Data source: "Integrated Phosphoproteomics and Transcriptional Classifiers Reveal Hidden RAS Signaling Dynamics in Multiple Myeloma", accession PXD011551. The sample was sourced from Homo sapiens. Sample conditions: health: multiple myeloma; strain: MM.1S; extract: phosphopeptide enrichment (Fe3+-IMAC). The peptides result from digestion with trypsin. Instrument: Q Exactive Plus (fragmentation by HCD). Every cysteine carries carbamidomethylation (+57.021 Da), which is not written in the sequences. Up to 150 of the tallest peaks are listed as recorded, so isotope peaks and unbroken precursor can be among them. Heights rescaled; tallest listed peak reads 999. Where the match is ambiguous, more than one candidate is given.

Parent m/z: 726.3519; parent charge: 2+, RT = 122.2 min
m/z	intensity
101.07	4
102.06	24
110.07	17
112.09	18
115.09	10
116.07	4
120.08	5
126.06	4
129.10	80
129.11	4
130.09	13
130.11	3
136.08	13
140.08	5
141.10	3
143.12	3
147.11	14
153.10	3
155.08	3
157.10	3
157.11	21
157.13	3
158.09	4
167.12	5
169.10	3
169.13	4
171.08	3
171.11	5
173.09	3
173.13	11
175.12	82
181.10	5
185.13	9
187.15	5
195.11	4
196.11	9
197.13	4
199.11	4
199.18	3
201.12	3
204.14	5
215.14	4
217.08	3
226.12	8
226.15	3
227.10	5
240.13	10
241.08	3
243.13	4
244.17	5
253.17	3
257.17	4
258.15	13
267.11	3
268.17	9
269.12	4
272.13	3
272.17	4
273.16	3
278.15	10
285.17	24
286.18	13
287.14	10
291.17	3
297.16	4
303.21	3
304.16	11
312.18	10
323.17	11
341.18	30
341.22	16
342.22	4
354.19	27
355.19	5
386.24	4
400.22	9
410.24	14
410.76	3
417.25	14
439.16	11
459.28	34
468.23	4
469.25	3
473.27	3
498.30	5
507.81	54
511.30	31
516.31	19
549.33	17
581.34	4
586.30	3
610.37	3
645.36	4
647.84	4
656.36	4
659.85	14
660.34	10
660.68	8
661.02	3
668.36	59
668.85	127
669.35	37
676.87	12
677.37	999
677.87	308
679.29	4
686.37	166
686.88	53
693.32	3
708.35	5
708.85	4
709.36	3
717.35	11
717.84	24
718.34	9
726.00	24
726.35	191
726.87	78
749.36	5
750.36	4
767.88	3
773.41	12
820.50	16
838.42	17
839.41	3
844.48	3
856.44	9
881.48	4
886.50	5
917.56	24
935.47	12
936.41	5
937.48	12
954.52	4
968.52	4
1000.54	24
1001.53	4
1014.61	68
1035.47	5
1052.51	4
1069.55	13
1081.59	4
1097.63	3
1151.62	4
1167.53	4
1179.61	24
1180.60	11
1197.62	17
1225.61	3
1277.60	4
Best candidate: RQS(ph)NLQEVLER
Chance of being right: 99%
Molecular formula: C56H99N20O23P; Monoisotopic mass: 1450.6930 Da; Precursor error: -2.6 ppm; Explained intensity: 58%; Cleavages seen: 9 of 10; Residues whose order the peaks leave open: R1-Q2
Annotation:
| m/z | ion |
|---|---|
| 677.37 | p-H3PO4++ |
| 677.87 | p-H3PO4++ isotope |
| 726.35 | p++ |
| 175.12 | y1 |
| 354.19 | b3-H3PO4 |
| 102.06 | Imm-E |
| 285.17 | b2 |
| 1000.54 | y8 |
| 717.84 | p-NH3++ |
| 1179.61 | b10-H3PO4 |
| 157.11 | y1-H2O |
| 516.31 | y4 |
| 112.09 | Imm-R-NH3 |
| 1197.62 | y10-H3PO4 |
| 838.42 | b7-H3PO4 |
| 417.25 | y3 |
| 1069.55 | y9-H3PO4 |
| 937.48 | b8-H3PO4 |
| 773.41 | y6 |
| 717.35 | p-H2O++ |
| 304.16 | y2 |
| 287.14 | y2-NH3 |
| 400.22 | y3-NH3 |
| 718.34 | p-NH3++ isotope |
| 886.50 | y7 |
| 498.30 | y4-H2O |
| 355.19 | b3-H3PO4 isotope |
| 1035.47 | b8 |
| 936.41 | b7 |
| 243.13 | internal LE |
| 215.14 | internal LE-CO |
| 468.23 | b4-H3PO4 |
| 679.29 | b5 |
| 645.36 | y5 |
| 129.11 | a1 |
| 1277.60 | b10 |
| 257.17 | a2 |
| 101.07 | Imm-Q |
| 158.09 | y1-NH3 |
| 1167.53 | y9 |
| 1001.53 | y8 isotope |
| 291.17 | b5-H3PO4++ |
| 709.36 | b6-H3PO4 |
| 469.25 | b8-H3PO4++ |